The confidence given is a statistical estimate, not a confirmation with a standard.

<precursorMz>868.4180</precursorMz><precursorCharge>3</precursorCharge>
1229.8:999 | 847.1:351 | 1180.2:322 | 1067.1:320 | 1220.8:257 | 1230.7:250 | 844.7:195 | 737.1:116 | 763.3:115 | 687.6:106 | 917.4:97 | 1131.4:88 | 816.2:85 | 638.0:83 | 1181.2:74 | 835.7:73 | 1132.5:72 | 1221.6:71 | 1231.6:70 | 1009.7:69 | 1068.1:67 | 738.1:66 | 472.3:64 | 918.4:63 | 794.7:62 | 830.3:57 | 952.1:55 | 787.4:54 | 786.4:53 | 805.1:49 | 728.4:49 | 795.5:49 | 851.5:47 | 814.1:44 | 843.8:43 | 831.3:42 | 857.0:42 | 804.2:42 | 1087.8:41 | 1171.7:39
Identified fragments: 472.3 is y4; 638.0 is b11^2; 687.6 is b12^2; 737.1 is b13^2; 794.7 is b14^2; 830.3 is y7; 917.4 is y8; 918.4 is y8 13C; 1131.4 is y10; 1132.5 is y10 13C; 1180.2 is y21^2
Proposed sequence: MISRTPEVTC[+57.0215]VVVDVSQDDPEVQ
Match confidence: fairly high
Modifications: carbamidomethylation on C10
Molecular formula: C108H179N29O41S2
Monoisotopic mass: 2602.2255 Da
Precursor error: +2.6 ppm
Precursor neutral mass: 2602.232 Da
Order not shown by the fragments: M1-I2, S3-V11, Q17-D19, P20-Q23

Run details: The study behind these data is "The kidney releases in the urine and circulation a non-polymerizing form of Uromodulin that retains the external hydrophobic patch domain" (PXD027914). The sample material stems from Homo sapiens. Sample details: method: Orbitrap Fusion Lumos, chymotrypsin digest, CID. The proteins underwent chymotrypsin digestion. Fragmentation was done with CID. The fragment scans are low resolution (about ±0.5 m/z).